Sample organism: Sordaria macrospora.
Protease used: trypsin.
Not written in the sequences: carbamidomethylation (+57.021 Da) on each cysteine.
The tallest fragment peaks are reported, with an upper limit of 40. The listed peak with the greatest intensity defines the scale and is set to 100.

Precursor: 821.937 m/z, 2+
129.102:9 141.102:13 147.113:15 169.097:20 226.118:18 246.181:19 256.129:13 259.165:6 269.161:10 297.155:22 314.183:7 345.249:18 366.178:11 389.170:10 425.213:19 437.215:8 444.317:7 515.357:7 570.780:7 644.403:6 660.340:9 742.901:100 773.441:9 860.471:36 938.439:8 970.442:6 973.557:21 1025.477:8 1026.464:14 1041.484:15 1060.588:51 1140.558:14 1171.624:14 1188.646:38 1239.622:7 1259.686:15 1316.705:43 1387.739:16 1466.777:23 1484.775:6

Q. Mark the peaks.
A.
* 147.113 = y1
* 246.181 = y2
* 345.249 = y3
* 444.317 = y4
* 515.357 = y5
* 644.403 = y6
* 773.441 = y7
* 860.471 = y8
* 973.557 = y9
* 1060.588 = y10
* 1188.646 = y11
* 1259.686 = y12
* 1316.705 = y13
* 1387.739 = y14
* 742.901 = y15(2+)
* 256.129 = b3
* 129.102 = y1-18
* 1171.624 = y11-17
* 1466.777 = y15-18
* 366.178 = b5-18
* 437.215 = b6-18
* 141.102 = internal AP-28
* 169.097 = internal AP
* 226.118 = internal PAG
* 297.155 = internal APAG
* 425.213 = internal PAGAQ

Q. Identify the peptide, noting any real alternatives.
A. SAPAGAQSLSEEAVVVK - firm